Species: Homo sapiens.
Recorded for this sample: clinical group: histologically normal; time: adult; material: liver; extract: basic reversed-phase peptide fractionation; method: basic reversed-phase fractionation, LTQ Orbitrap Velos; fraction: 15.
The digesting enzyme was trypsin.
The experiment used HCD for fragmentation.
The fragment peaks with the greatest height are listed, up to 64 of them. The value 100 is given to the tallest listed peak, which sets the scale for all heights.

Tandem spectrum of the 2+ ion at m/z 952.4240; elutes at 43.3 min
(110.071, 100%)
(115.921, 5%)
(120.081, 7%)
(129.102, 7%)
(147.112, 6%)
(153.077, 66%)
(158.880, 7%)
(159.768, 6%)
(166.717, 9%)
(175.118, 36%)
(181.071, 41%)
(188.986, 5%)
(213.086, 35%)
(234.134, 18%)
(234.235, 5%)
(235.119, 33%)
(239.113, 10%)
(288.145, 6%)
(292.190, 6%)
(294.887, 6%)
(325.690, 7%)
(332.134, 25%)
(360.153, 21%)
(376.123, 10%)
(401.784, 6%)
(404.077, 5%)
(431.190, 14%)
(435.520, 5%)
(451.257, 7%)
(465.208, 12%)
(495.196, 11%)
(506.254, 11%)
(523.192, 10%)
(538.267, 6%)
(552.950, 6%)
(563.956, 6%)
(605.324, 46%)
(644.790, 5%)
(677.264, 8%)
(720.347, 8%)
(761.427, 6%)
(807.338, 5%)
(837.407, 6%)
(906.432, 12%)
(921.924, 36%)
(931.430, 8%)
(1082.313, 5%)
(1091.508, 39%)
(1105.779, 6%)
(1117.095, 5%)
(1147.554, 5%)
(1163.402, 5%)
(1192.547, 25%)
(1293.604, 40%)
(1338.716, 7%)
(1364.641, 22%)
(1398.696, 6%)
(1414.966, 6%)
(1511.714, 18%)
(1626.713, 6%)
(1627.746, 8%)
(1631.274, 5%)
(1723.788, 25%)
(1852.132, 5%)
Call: [+43.0058]-HPDFATTGQWDVTTER
Confidence: almost certain
Molecular formula: C82H118N24O29
Error: -8.5 ppm
Intensity explained: 59%
Source protein: Flavin-containing monooxygenase 3 (FMO3, P31513)
Location: 116-131
Protein's organism: Homo sapiens
Precursor neutral mass: 1902.833 Da
Fragment ions:
Imm-H 110.071
Imm-F 120.081
a1 153.077
y1 175.118
b1 181.071
int PD 213.086
int PDF 360.153
int PDFA 431.190
y4 506.254
y5 605.324
y6 720.347
y7 906.432
y9 1091.508
y10 1192.547
y11 1293.604
y12 1364.641
y13 1511.714
y15 1723.788